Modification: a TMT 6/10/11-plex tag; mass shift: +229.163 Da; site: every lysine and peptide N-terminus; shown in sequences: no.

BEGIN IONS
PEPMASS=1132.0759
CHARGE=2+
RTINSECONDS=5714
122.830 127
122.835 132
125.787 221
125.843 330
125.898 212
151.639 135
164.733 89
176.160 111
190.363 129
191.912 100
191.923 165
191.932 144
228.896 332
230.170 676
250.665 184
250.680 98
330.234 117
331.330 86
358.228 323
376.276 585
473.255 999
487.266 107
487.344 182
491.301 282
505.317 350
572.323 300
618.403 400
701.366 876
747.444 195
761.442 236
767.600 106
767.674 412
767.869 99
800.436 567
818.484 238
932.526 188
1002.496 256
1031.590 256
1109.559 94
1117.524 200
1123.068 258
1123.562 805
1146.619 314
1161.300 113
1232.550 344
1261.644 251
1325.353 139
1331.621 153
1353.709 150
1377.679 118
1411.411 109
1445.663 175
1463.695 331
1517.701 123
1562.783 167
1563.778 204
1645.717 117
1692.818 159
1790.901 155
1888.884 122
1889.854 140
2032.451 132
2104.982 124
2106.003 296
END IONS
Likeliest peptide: QDVEVSDDDVNAELEK [0.99]
PTMs: only the fixed ones
Formula: C89[13C]8H157N21[15N]2O38
Calculated mass: 2262.1269 Da
Mass error: +4.6 ppm
Matched intensity: 63%
Bonds covered: 14 of 15
Source protein: Trigger factor (tig, A0AAP8LX14)
Position in protein: 129-144
Organism: Lacticaseibacillus rhamnosus
Peak annotations: 230.170 -> tag ion, 330.234 -> a1, 358.228 -> b1, 376.276 -> y1, 473.255 -> b2, 505.317 -> y2, 572.323 -> b3, 618.403 -> y3, 701.366 -> b4, 747.444 -> y4, 800.436 -> b5, 818.484 -> y5, 932.526 -> y6, 1002.496 -> b7, 1031.590 -> y7, 1117.524 -> b8, 1123.068 -> precursor-H2O++, 1123.562 -> precursor-NH3++, 1146.619 -> y8, 1232.550 -> b9, 1261.644 -> y9, 1331.621 -> b10, 1445.663 -> b11, 1463.695 -> y11, 1562.783 -> y12, 1563.778 -> y12 13C, 1645.717 -> b13, 1790.901 -> y14, 1888.884 -> y15-NH3

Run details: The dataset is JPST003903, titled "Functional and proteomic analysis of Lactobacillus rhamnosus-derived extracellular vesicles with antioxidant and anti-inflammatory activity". The sample was obtained from Lacticaseibacillus rhamnosus. Conditions of this sample: strain: BS-Pro-8 (KCTC 15876BP); material: bacterial vesicles (extracellular vesicles and cell-derived vesicles, pooled); method: TMT 6-plex, nano-LC C18, Orbitrap Exploris 480; tmt channels: extracellular vesicles and cell-derived vesicles. The enzyme used for digestion was trypsin. Fragmentation | HCD.